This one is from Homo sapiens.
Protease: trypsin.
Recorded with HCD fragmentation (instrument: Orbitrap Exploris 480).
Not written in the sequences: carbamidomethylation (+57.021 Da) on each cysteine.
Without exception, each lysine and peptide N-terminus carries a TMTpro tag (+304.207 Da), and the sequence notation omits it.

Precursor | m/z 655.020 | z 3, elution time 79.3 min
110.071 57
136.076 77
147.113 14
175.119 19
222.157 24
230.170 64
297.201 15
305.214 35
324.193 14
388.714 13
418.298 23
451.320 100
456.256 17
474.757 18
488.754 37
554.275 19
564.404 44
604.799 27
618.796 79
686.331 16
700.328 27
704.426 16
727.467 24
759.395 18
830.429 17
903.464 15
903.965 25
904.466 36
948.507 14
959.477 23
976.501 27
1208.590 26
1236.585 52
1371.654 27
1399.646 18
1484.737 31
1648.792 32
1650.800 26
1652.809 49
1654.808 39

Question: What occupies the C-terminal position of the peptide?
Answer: Lysine, symbol K.

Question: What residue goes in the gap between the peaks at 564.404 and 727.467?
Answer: Here the gap is 163.063, a match for tyrosine (Y) with its residue mass of 163.063.

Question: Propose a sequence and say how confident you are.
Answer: ARDEAEMEYLK
ID confidence: very strong, 99%
Other contenders: none in contention

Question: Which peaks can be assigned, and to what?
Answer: y1 (451.320), y2 (564.404), y3 (727.467), b3++ (324.193), b4++ (388.714), b6 (976.501), b6++ (488.754), b7++ (554.275), b8 (1236.585), b8++ (618.796), b9 (1399.646), b9++ (700.328), b4-NH3 (759.395), b5-NH3 (830.429), b6-NH3 (959.477), a6 (948.507), a8 (1208.590), a9 (1371.654), imm. Y (136.076), cleaved tag (305.214)

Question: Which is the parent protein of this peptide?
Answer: Merlin (NF2, P35240), residues 199 to 209.

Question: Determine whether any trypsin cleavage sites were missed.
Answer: Yes, 1; the enzyme did not cut after R2.

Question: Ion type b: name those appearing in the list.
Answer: b3, b4, b6, b7, b8 and b9.

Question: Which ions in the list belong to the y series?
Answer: y1, y2 and y3.